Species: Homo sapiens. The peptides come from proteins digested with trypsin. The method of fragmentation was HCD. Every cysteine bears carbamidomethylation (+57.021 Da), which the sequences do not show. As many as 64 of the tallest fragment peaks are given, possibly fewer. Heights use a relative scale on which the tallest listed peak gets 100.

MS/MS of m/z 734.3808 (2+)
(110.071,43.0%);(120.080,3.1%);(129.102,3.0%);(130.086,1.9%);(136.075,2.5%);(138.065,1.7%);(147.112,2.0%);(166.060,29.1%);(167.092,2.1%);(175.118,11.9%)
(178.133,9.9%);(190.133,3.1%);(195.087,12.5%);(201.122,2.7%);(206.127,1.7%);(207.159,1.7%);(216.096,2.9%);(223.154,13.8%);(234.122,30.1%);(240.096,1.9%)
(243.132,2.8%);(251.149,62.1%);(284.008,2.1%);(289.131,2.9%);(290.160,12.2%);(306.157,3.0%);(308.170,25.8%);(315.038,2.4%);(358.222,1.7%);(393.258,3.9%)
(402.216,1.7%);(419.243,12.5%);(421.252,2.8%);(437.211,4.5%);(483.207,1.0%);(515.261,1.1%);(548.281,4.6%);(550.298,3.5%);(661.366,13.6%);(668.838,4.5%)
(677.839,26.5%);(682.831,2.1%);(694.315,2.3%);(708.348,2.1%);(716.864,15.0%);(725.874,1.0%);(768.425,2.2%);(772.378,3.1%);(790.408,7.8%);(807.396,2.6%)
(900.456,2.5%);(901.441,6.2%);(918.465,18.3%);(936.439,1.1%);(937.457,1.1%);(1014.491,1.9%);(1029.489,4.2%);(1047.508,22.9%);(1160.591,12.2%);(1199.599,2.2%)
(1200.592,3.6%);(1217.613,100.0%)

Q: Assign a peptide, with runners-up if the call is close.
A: IHGLEQELELMR
Certainty: 99%
Could also be: none

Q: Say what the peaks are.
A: 110.071 = imm. H, 167.092 = HG-28 internal, 175.118 = y1, 195.087 = HG internal, 223.154 = a2, 243.132 = LE internal, 251.149 = b2, 289.131 = y2-17, 290.160 = b3-18, 306.157 = y2, 308.170 = b3, 393.258 = a4, 402.216 = y3-17, 419.243 = y3, 421.252 = b4, 437.211 = HGLE internal, 548.281 = y4, 550.298 = b5, 661.366 = y5, 668.838 = y11-18^2, 677.839 = y11^2, 725.874 = precursor-17^2, 790.408 = y6, 807.396 = b7, 900.456 = y7-18, 901.441 = y7-17, 918.465 = y7, 1029.489 = y8-18, 1047.508 = y8, 1160.591 = y9, 1199.599 = y10-18, 1200.592 = y10-17, 1217.613 = y10